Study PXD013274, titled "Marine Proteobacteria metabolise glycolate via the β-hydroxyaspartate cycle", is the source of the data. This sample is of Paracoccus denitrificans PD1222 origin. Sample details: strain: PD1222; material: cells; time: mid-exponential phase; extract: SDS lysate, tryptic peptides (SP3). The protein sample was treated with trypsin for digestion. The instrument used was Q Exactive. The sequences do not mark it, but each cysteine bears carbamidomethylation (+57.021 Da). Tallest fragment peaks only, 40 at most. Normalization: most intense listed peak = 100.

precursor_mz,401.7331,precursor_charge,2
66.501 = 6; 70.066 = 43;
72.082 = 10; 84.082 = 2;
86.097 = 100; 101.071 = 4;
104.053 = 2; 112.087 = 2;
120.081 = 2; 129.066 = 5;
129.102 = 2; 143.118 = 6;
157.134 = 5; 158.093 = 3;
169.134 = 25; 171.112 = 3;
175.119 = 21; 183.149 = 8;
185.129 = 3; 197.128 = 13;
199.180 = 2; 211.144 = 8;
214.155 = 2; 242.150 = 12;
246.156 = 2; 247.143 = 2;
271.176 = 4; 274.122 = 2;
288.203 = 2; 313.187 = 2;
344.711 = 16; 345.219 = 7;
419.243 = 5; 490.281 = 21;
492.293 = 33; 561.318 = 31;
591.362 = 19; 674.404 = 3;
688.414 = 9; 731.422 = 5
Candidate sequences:
* AGLAAMLR (firm, 99%)
PTMs: none | Calculated monoisotopic mass: 801.4531 Da | Share of listed intensity explained: 54% | Cleavages seen: 7 of 7 | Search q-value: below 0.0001 | Species: Paracoccus denitrificans | Neutral mass: 801.452 Da
Annotation: L/I immonium = 86.10, y5 = 561.32, y1 = 175.12, y4 = 490.28, b3 = 242.15, internal-GL-28 = 143.12, internal-LA-28 = 157.13, y3 = 419.24, y7 = 731.42, b2 = 129.07, y2-17 = 271.18, a2 = 101.07, internal-LA = 185.13, internal-GL = 171.11, y6 = 674.40, y1-17 = 158.09, internal-AAM = 274.12, a3 = 214.16, y2 = 288.20, b4 = 313.19, R-17 immonium = 112.09, M immonium = 104.05